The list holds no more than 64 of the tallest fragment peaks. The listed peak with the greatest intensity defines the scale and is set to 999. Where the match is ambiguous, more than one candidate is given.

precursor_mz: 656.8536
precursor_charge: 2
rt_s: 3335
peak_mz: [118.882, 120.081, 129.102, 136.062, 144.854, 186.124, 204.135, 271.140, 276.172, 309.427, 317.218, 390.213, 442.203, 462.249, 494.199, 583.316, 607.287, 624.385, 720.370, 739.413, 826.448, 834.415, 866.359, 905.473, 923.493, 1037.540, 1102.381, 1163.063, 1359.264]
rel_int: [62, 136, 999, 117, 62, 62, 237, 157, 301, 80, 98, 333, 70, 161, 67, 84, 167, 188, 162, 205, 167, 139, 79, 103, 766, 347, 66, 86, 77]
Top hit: FKNPSN[Deamidated]GHIIGK [firm, 98%]
Chemical formula: C59H93N17O17; Theoretical neutral mass: 1311.6935 Da; Backbone bonds with an ion: 9 of 11; Organism: Saccharomyces cerevisiae; Measured neutral mass: 1311.693 Da
Peak identities: 204.135 [y2] | 317.218 [y3] | 624.385 [y6] | 739.413 [y7] | 826.448 [y8] | 923.493 [y9] | 462.249 [y9 2+] | 1037.540 [y10] | 583.316 [y11 2+] | 276.172 [b2] | 390.213 [b3] | 442.203 [b8 2+] | 129.102 [y1-H2O] | 186.124 [y2-H2O] | 905.473 [y9-H2O] | 494.199 [int. PSN[Deamidated]GH] | 607.287 [int. PSN[Deamidated]GHI] | 120.081 [immonium F]

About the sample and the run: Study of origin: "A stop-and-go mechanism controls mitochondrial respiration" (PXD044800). The specimen is from Saccharomyces cerevisiae. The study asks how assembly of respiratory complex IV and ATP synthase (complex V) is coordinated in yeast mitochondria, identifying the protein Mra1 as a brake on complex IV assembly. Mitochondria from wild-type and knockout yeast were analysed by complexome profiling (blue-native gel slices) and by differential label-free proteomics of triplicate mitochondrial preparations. The peptides result from digestion with trypsin. The instrument in this experiment was Orbitrap Exploris 480.